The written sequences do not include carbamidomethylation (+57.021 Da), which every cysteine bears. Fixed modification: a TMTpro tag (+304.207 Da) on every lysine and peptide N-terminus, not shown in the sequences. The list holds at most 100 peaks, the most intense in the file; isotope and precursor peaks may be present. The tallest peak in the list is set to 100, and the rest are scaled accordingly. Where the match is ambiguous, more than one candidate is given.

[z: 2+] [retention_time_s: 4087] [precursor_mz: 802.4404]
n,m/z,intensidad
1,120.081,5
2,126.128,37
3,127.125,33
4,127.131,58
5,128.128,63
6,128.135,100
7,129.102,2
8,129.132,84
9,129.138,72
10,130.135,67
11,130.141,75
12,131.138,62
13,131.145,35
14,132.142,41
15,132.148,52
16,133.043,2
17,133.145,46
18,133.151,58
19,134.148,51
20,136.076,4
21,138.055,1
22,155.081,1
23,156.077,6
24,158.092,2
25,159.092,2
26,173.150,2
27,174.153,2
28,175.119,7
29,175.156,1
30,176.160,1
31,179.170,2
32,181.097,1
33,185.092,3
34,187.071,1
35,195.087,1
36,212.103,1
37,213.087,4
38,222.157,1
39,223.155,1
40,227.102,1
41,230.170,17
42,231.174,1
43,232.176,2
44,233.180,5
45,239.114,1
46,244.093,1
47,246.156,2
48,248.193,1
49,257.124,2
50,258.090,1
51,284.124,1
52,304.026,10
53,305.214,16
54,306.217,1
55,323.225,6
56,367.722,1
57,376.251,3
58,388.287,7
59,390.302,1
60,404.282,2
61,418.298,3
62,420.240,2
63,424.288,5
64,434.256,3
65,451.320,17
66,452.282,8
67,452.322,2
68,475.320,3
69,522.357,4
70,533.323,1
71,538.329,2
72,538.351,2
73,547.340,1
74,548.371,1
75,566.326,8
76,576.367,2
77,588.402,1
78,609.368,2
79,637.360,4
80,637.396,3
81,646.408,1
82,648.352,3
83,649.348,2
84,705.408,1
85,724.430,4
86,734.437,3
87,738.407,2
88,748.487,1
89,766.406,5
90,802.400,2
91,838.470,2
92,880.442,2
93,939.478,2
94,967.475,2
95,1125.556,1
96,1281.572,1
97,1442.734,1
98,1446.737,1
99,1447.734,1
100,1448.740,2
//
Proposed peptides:
1. FNAENSWK (99%)
Mods: only the fixed ones
Molecular formula: C61[13C]14H112N14[15N]4O20
Theoretical neutral mass: 1602.8651 Da
Precursor error: +0.7 ppm
Share of listed intensity explained: 87%
Backbone bonds with an ion: 7 of 7
Source protein: Aldehyde oxidase 1 (Aox1, Q9Z0U5)
Location: 991-998
Species: Rattus norvegicus
Fragment assignments:
  451.320 y1
  637.396 y2
  724.430 y3
  838.470 y4
  452.282 b1
  566.326 b2
  637.360 b3
  766.406 b4
  880.442 b5
  967.475 b6
  424.288 a1
  538.329 a2
  609.368 a3
  738.407 a4
  939.478 a6
  120.081 Imm-F
  159.092 Imm-W
  305.214 cleaved tag
  126.128 reporter ion
  127.125 reporter ion
  127.131 reporter ion
  128.128 reporter ion
  128.135 reporter ion
  129.132 reporter ion
  129.138 reporter ion
  130.135 reporter ion
  130.141 reporter ion
  131.138 reporter ion
  131.145 reporter ion
  132.142 reporter ion
  132.148 reporter ion
  133.145 reporter ion
  133.151 reporter ion
  134.148 reporter ion
  306.217 cleaved tag 13C
  452.322 y1 13C

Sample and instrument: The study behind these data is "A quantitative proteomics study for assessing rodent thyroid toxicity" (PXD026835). Origin (species): Rattus norvegicus. Sample details: strain: Wistar (RjHan:WI), male; material: liver; fraction: 2. The peptides come from proteins digested with trypsin. Precursors were fragmented using HCD; instrument: Q Exactive HF.